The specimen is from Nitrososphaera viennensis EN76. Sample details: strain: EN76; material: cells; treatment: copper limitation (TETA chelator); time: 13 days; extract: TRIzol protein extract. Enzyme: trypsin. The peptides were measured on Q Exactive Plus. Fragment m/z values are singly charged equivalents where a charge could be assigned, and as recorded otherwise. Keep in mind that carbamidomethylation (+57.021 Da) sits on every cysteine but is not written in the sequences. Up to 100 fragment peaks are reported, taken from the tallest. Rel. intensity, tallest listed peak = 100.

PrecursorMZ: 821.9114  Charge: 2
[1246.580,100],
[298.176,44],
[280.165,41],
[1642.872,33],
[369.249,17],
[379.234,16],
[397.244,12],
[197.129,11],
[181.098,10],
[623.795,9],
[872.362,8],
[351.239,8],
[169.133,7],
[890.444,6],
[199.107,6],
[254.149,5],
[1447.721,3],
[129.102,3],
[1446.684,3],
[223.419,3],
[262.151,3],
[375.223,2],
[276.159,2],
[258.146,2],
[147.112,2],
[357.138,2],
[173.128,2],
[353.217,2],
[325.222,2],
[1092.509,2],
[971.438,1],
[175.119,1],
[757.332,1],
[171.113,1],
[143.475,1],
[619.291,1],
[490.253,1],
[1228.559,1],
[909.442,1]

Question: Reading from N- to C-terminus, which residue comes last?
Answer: Lysine, symbol K.

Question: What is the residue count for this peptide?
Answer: Its length is 16 residues.

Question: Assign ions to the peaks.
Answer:
147.112  y1+
276.159  y2+
375.223  y3+
490.253  y4+
619.291  y5+
890.444  y8+
1092.509  y10+
1246.580  y12+
623.795  y12++
1446.684  y14+
197.129  b2+
298.176  b3+
397.244  b4+
129.102  y1-H2O+
258.146  y2-H2O+
1228.559  y12-H2O+
280.165  b3-H2O+
379.234  b4-H2O+
169.133  a2+
369.249  a4+
171.113  int(PT-CO)
181.098  int(PT-H2O)
199.107  int(PT)
254.149  int(VPG)
357.138  int(PGSD)

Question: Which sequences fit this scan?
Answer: VPTVPGSDGTIEDVEK [99%]

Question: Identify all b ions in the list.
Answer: b2, b3 and b4.

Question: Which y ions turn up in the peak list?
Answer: y1, y2, y3, y4, y5, y8, y10, y12 and y14.

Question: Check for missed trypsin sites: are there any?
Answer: Count: 0.